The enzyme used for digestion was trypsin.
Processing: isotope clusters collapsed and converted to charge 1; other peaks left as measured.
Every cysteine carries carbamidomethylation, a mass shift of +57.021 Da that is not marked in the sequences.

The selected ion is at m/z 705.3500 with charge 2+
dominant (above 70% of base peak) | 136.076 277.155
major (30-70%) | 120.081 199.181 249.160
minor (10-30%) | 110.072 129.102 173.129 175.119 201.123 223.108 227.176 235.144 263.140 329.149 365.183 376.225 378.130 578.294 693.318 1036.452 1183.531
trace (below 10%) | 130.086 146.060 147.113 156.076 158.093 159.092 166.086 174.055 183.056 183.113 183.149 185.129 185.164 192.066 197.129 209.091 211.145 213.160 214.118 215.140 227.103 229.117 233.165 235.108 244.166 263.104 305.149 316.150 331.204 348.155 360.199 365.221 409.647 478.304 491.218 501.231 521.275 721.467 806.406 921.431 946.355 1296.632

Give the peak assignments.
y1+ at 147.11, y2+ at 365.18, y4+ at 521.28, y5+ at 578.29, y6+ at 693.32, y7+ at 806.41, y8+ at 921.43, y9+ at 1036.45, y10+ at 1183.53, b2+ at 227.18, y1-H2O+ at 129.10, y1-NH3+ at 130.09, y2-NH3+ at 348.16, a2+ at 199.18, int. GGV at 214.12, int. DGGV at 329.15, int. FDD at 378.13, int. LFDD at 491.22, immonium F at 120.08, immonium W at 159.09

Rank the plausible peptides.
ILFDDLDGGVW(+31.99)K - high, 90%

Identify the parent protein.
Alpha-mannosidase (LOC118275542, A0A9R0DQQ8, Spodoptera frugiperda), residues 151 to 162.

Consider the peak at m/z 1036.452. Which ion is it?
mz=1036.452; ion=y9+; description=the last 9 residues (DDLDGGVWK), charge 1+

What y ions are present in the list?
y1, y2, y4, y5, y6, y7, y8, y9 and y10.

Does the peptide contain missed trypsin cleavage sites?
No site was missed.